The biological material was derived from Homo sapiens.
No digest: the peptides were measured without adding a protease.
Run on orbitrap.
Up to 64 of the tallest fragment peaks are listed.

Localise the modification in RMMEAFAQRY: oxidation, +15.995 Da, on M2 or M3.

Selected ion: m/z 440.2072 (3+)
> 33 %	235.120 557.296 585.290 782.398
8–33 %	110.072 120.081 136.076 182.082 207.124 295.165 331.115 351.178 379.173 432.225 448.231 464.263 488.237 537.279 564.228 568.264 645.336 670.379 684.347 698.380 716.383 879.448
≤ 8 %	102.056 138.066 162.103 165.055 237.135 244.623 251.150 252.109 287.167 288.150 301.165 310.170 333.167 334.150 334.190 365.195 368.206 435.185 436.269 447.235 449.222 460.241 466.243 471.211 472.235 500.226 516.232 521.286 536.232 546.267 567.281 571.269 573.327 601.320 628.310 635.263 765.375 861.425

With the modification at M3, the peptide reads RMM[Oxidation]EAFAQRY. Putting the modification on M3 matches b2 at 288.150 and y8 2+ at 516.232; putting it on M2 does not.

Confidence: 90%
Other candidates: RM[Oxidation]MEAFAQRY (5%)
Peaks accounted for, taking the likeliest candidate: 684.35 y5 | 564.23 b4 | 537.28 y4 | 120.08 imm F | 448.23 y3-H2O | 182.08 y1 | 136.08 imm Y | 635.26 b5 | 516.23 y8 2+ | 466.24 y3 | 435.19 b3 | 500.23 b4-CH4SO | 536.23 a4 | 102.06 imm E | 288.15 b2 | 571.27 b5-CH4SO